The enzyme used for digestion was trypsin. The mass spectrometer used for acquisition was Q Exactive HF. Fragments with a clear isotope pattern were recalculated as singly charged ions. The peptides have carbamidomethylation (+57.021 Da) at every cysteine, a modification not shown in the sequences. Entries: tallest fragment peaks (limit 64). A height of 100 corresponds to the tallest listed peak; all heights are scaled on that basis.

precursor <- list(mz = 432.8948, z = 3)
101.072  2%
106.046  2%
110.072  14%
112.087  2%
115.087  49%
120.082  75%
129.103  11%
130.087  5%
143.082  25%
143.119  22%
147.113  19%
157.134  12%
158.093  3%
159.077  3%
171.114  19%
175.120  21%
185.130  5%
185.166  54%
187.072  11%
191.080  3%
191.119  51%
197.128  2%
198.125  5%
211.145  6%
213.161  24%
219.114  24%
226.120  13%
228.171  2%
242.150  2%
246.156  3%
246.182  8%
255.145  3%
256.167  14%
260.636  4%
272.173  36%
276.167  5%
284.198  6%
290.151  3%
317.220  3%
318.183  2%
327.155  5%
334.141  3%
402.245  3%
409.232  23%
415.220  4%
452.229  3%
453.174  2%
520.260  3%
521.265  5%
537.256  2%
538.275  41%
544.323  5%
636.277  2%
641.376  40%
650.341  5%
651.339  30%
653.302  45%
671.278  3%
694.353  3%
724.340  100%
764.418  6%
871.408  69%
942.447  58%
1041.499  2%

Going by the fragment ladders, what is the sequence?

The precursor, m/z 432.8948 with charge state 3+, has neutral mass 1295.663 Da.

y series (read from the C-terminus; start 19.018, water plus a proton):
y1 175.120: +156.102 = R
y2 272.173: +97.053 = P
y3 409.232: +137.059 = H
y4 538.275: +129.043 = E
y5 653.302: +115.027 = D
y6 724.340: +71.038 = A
y7 871.408: +147.068 = F
y8 942.447: +71.039 = A
MH+ minus the last y ion: 354.22 = an open gap

Take a proton (1.007) as the start and read the b series from the N-terminus:
b2 143.082: +142.075 = maybe A + A
b3 256.167: +113.085 = L/I

Joining the ladders at b 256.167 and y 942.447: 99.06 = V

Putting the steps together: {142.075}LVAFADEHPR. This is not a full sequence. L stands for leucine or isoleucine, which have the same mass.

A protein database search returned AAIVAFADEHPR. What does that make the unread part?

142.075 Da is AA, whose residues add up to 142.074.
The whole peptide comes to 1295.662 Da, against 1295.663 measured.

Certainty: very high, 99%
Ion assignments:
- Imm-H, 110.072
- Imm-R-NH3, 112.087
- a2, 115.087
- Imm-F, 120.082
- b2, 143.082
- int(VA-CO), 143.119
- int(AI-CO), 157.134
- y1-NH3, 158.093
- int(AD-CO), 159.077
- int(VA), 171.114
- y1, 175.120
- int(AI), 185.130
- int(IV-CO), 185.166
- int(AD), 187.072
- int(AF-CO), 191.119
- int(IV), 213.161
- int(AF), 219.114
- a3, 228.171
- y2-NH3, 255.145
- b3, 256.167
- y4-H2O 2+, 260.636
- y2, 272.173
- int(AIV), 284.198
- int(AFA), 290.151
- int(VAF), 318.183
- y5 2+, 327.155
- int(FAD), 334.141
- y3, 409.232
- int(ADEH), 453.174
- y4-H2O, 520.260
- y9 2+, 521.265
- y4, 538.275
- y5-NH3, 636.277
- y5, 653.302
- y6, 724.340
- y7, 871.408
- y8, 942.447